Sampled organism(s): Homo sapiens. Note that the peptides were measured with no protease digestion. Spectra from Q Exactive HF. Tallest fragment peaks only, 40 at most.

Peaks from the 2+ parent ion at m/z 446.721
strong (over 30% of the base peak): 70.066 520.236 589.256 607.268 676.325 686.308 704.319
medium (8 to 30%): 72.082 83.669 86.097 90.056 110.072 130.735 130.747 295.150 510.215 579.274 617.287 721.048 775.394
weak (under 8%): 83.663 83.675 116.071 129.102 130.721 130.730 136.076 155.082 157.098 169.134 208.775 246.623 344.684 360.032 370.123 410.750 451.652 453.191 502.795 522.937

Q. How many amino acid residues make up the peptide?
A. 9 residues in total.

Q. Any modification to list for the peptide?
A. No reportable modification.

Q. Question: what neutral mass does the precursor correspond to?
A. In daltons, 891.427, from (m/z − 1.00728) × 2.

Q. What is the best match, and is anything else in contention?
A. SPMHGPPVA, probability 99%

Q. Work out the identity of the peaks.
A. 70.07 (immonium P) | 72.08 (immonium V) | 90.06 (y1) | 110.07 (immonium H) | 155.08 (internal GP) | 157.10 (a2) | 453.19 (b4) | 510.22 (b5) | 520.24 (internal PMHGP) | 579.27 (a6) | 589.26 (b6-H2O) | 607.27 (b6) | 617.29 (internal PMHGPP) | 676.33 (a7) | 686.31 (b7-H2O) | 704.32 (b7)

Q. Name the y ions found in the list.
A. y1.

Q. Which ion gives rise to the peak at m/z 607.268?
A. Peak at m/z 607.268, assigned b6: the first 6 residues (SPMHGP), charge 1+.

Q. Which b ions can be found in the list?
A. b4, b5, b6 and b7.

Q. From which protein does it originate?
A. Actin-binding protein WASF3 (WASF3, Q9UPY6), residues 417 to 425.